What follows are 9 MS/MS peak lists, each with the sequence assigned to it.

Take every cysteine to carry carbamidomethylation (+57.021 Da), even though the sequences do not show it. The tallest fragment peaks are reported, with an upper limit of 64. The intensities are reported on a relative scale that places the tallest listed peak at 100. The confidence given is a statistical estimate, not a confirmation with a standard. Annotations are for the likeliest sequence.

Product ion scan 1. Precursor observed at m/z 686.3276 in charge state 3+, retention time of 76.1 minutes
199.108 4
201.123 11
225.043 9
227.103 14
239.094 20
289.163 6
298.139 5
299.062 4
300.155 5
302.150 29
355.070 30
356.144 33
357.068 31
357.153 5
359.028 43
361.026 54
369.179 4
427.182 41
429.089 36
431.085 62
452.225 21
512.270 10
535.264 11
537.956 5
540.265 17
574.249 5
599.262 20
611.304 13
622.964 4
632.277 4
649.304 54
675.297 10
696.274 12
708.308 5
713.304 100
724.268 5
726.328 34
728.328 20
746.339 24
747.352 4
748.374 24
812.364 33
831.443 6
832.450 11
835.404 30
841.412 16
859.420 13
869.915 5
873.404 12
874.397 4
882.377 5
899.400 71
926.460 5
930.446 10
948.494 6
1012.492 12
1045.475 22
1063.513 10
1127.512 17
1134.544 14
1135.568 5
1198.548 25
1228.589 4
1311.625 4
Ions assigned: 199.108 = internal-PE-CO, 201.123 = internal-LS, 227.103 = internal-PE, 289.163 = y2, 300.155 = internal-IAD, 302.150 = b3-H2O, 356.144 = internal-PEE, 357.153 = y5++, 427.182 = internal-PEEA, 452.225 = y3, 535.264 = y4-CH4SO, 540.265 = internal-PEEAI, 599.262 = y4, 611.304 = internal-PEEAIA, 649.304 = y5-CH4SO, 675.297 = b6, 696.274 = y5-NH3, 713.304 = y5, 728.328 = b7-H2O, 746.339 = b7, 747.352 = y13-H2O++, 748.374 = y6-CH4SO, 812.364 = y6, 835.404 = y7-CH4SO, 841.412 = b8-H2O, 859.420 = b8, 882.377 = y7-NH3, 899.400 = y7, 930.446 = b9, 948.494 = y8-CH4SO, 1012.492 = y8, 1045.475 = b10, 1063.513 = y9-CH4SO, 1127.512 = y9, 1134.544 = y10-CH4SO, 1198.548 = y10, 1311.625 = y11
Best hit: ATFPEEAIADLSVNM[Oxidation]YNR (prob. 0.99)
Calculated monoisotopic mass: 2055.9572 Da; Mass error: +1.9 ppm; Protein's organism: Homo sapiens

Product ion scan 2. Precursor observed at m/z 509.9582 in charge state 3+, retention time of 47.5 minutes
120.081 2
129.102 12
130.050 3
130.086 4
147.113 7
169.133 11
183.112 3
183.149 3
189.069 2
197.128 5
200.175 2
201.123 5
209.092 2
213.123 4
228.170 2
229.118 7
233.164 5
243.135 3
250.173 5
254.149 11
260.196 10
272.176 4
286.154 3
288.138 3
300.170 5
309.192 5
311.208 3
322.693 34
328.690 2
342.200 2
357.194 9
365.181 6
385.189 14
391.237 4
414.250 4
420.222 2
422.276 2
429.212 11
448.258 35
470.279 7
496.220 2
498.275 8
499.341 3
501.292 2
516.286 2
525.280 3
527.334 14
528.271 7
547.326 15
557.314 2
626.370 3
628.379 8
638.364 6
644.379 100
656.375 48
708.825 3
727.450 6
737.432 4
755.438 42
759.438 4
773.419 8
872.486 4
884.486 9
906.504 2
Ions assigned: 129.102 = y1-H2O, 130.086 = y1-NH3, 147.113 = y1, 169.133 = internal-PV-CO, 189.069 = internal-GM, 197.128 = internal-PV, 200.175 = a2, 201.123 = internal-EV-CO, 228.170 = b2, 229.118 = internal-EV, 243.135 = internal-LE, 254.149 = internal-PVG, 260.196 = y2, 272.176 = internal-WL-CO, 286.154 = internal-VW, 288.138 = internal-VGM, 300.170 = internal-WL, 322.693 = y6++, 328.690 = b5++, 342.200 = internal-LEV, 385.189 = internal-PVGM, 391.237 = y3, 414.250 = b3, 429.212 = internal-WLE, 448.258 = y4, 498.275 = internal-PVGML, 499.341 = a4, 527.334 = b4, 547.326 = y5, 628.379 = a5, 638.364 = b5-H2O, 644.379 = y6, 656.375 = b5, 727.450 = a6, 737.432 = b6-H2O, 755.438 = b6, 773.419 = y7, 872.486 = y8, 884.486 = b7
Best hit: KVWLEVEPVGMLK (prob. 0.99)
Calculated monoisotopic mass: 1526.8531 Da; Mass error: -0.2 ppm; Protein's organism: Homo sapiens

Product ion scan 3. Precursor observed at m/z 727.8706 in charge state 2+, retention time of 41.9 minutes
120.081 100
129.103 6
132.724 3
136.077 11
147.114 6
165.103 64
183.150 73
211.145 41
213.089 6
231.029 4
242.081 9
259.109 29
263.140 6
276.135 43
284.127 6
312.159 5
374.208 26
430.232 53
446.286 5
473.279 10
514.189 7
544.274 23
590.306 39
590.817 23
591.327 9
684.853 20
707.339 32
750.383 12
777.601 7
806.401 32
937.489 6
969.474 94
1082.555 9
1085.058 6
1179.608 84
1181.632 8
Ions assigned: 120.081 = F immonium, 129.103 = y1-H2O, 136.077 = Y immonium, 147.114 = y1, 183.150 = internal-PI-CO, 211.145 = internal-PI, 259.109 = b2-NH3, 263.140 = internal-YV, 276.135 = b2, 284.127 = internal-PGE, 374.208 = internal-PIY, 430.232 = y4, 473.279 = internal-PIYV, 544.274 = y5, 590.306 = y10++, 707.339 = y6, 750.383 = internal-PIYVYN, 806.401 = y7, 969.474 = y8, 1082.555 = y9, 1179.608 = y10
Best hit: FQPIYVYNPGEK (prob. 0.99)
Calculated monoisotopic mass: 1453.7242 Da; Mass error: +1.7 ppm; Protein's organism: Homo sapiens

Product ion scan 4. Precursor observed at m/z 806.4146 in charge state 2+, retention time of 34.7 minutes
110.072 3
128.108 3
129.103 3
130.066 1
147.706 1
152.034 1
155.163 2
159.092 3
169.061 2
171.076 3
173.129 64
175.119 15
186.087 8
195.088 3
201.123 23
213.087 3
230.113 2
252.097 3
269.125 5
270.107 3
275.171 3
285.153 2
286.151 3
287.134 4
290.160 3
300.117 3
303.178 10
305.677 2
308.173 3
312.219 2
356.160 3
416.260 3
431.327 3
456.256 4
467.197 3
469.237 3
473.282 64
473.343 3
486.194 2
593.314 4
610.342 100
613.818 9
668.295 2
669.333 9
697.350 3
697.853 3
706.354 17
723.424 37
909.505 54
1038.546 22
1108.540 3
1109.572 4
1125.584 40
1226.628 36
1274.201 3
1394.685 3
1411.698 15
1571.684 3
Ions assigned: 110.072 = H immonium, 159.092 = W immonium, 173.129 = a2, 175.119 = y1, 186.087 = internal-GQ, 195.088 = internal-HG, 201.123 = b2, 230.113 = internal-QT, 269.125 = internal-GQT-H2O, 285.153 = internal-VGQ, 286.151 = y2-NH3, 287.134 = internal-GQT, 303.178 = y2, 308.173 = internal-IHG, 416.260 = y3, 456.256 = y4-NH3, 469.237 = b5-H2O, 473.282 = y4, 593.314 = y5-NH3, 610.342 = y5, 613.818 = y10++, 669.333 = y11-NH3++, 697.350 = y12-H2O++, 697.853 = y12-H2O++ M+1, 706.354 = y12++, 723.424 = y6, 909.505 = y7, 1038.546 = y8, 1125.584 = y9, 1226.628 = y10, 1394.685 = y12-NH3, 1411.698 = y12
Best hit: TVGQTSEWIHGIQR (prob. 0.99)
Calculated monoisotopic mass: 1610.8165 Da; Mass error: -1.2 ppm; Protein's organism: Homo sapiens

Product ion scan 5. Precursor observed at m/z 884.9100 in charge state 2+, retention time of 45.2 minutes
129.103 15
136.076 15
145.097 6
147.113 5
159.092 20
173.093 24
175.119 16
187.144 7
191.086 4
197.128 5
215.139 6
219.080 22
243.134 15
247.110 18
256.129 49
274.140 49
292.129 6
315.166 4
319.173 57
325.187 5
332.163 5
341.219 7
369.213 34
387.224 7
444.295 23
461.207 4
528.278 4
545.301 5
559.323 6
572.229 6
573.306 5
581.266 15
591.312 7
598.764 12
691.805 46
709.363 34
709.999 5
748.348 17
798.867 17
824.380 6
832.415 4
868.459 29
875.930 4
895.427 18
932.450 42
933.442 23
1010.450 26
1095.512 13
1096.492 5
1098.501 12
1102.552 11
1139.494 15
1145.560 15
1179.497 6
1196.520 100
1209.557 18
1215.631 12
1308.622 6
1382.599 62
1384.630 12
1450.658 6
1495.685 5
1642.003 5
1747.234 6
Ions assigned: 145.097 = a2, 159.092 = W immonium, 173.093 = b2, 175.119 = y1, 187.144 = internal-TL-CO, 197.128 = internal-TL-H2O, 215.139 = internal-TL, 256.129 = b3-H2O, 274.140 = b3, 315.166 = internal-ADK, 319.173 = y3, 369.213 = b4-H2O, 387.224 = b4, 573.306 = b5, 581.266 = y5, 598.764 = y11++, 691.805 = y12++, 709.363 = y6, 748.348 = y13++, 798.867 = y14++, 895.427 = y8, 1010.450 = y9, 1139.494 = y10, 1179.497 = y11-NH3, 1196.520 = y11, 1382.599 = y12, 1450.658 = b13, 1495.685 = y13
Best hit: TATLWGEDADKFDGSR (prob. 0.99)
Calculated monoisotopic mass: 1767.8064 Da; Mass error: -0.5 ppm; Protein's organism: Homo sapiens

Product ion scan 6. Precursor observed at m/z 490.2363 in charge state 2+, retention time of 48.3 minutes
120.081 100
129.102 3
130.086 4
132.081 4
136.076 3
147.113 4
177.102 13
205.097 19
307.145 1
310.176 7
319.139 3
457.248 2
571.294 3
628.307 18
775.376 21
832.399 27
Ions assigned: 120.081 = F immonium, 129.102 = y1-H2O, 130.086 = y1-NH3, 136.076 = Y immonium, 147.113 = y1, 177.102 = a2, 205.097 = b2, 310.176 = y2, 319.139 = internal-FGN, 457.248 = y3, 628.307 = y5, 775.376 = y6, 832.399 = y7
Best hit: FGFGNFYK (prob. 0.99)
Calculated monoisotopic mass: 978.4600 Da; Mass error: -1.9 ppm; Protein's organism: Homo sapiens

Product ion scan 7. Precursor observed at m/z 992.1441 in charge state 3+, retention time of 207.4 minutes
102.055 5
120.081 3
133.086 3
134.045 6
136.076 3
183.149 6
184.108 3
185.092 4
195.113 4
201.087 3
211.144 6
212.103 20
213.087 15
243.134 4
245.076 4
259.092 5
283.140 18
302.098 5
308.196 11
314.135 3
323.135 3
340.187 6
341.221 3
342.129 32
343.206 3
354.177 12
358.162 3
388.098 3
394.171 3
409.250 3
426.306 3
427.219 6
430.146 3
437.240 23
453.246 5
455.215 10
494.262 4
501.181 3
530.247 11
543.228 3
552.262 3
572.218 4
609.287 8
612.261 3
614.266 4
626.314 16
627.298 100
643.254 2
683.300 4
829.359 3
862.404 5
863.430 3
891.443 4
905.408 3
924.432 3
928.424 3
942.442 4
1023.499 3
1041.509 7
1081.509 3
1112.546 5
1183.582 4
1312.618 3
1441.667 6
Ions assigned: 102.055 = E immonium, 134.045 = y1, 283.140 = internal-PNA, 302.098 = y3-H2O, 308.196 = internal-IPP, 340.187 = internal-EIP, 341.221 = b4, 342.129 = internal-PDE, 354.177 = internal-PNAA, 358.162 = internal-IDE, 437.240 = internal-EIPP, 453.246 = internal-PNAAV, 455.215 = internal-PDEI, 494.262 = internal-PPLEG, 530.247 = y5, 609.287 = y6-H2O, 627.298 = y6, 924.432 = b9-H2O, 942.442 = b9, 1023.499 = b10-H2O, 1041.509 = b10, 1081.509 = y10, 1112.546 = b11, 1183.582 = b12, 1312.618 = b13, 1441.667 = b14
Best hit: LGLGIDEDEVAAEEPNAAVPDEIPPLEGD (prob. 0.90)
Calculated monoisotopic mass: 2973.3979 Da; Mass error: +4.2 ppm; Protein's organism: Homo sapiens

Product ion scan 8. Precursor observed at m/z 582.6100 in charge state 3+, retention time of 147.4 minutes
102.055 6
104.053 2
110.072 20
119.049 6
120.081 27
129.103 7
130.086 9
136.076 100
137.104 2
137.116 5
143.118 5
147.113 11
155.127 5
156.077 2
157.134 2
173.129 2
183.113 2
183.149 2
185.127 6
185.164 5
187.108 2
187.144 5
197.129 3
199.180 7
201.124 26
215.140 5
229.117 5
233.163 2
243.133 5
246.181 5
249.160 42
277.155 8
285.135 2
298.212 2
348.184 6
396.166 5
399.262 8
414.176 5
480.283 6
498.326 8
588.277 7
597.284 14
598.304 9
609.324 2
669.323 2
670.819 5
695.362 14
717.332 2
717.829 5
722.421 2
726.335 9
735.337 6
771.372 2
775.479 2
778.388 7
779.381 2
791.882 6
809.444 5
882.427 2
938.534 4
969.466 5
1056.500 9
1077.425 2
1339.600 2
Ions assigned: 102.055 = E immonium, 110.072 = H immonium, 120.081 = F immonium, 129.103 = y1-H2O, 130.086 = y1-NH3, 136.076 = Y immonium, 147.113 = y1, 197.129 = y3++, 215.140 = internal-LE-CO, 243.133 = internal-LE, 246.181 = y2, 249.160 = a2, 277.155 = b2, 285.135 = internal-FH, 396.166 = internal-EFH-H2O, 414.176 = internal-EFH, 480.283 = y4, 588.277 = y10-H2O++, 597.284 = y10++, 609.324 = y5, 670.819 = y11++, 726.335 = y12-H2O++, 735.337 = y12++, 791.882 = y13++, 969.466 = y8, 1056.500 = y9
Best hit: YLEFHSSCLESFVK (prob. 0.90)
Calculated monoisotopic mass: 1744.8131 Da; Mass error: -2.8 ppm; Protein's organism: Homo sapiens

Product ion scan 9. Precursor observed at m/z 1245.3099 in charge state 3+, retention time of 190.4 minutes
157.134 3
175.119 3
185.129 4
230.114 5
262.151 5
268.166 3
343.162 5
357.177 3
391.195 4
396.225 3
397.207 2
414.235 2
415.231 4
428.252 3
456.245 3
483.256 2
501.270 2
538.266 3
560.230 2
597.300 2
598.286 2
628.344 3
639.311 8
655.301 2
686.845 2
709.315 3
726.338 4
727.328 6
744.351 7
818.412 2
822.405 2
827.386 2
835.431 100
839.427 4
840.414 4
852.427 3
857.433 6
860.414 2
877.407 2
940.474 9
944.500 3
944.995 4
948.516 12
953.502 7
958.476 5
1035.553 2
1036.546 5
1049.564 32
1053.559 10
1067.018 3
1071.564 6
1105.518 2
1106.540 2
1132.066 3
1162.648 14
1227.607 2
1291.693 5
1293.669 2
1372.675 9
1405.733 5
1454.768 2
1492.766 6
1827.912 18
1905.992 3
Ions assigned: 157.134 = internal-LA-CO, 175.119 = y1, 185.129 = internal-LA, 230.114 = internal-TQ, 262.151 = y2, 357.177 = b4-H2O, 391.195 = y3, 397.207 = internal-VEAP, 414.235 = internal-LATQ, 538.266 = y4, 639.311 = y5, 727.328 = b8-H2O, 818.412 = y7-NH3, 835.431 = y7, 852.427 = y15-H2O++, 944.500 = y17-H2O++, 944.995 = y17-NH3++, 948.516 = y8, 953.502 = y17++, 1049.564 = y9, 1162.648 = y10, 1291.693 = y11, 1405.733 = y12, 1492.766 = y13, 1905.992 = y17
Best hit: SSSLSPEGTLTVEAPM[Oxidation]PKLATQSNEITIPVTFESR (prob. 0.90)
Calculated monoisotopic mass: 3732.8768 Da; Mass error: +8.3 ppm; Protein's organism: Homo sapiens

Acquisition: Species sampled: Homo sapiens. Which fragmentation method? HCD.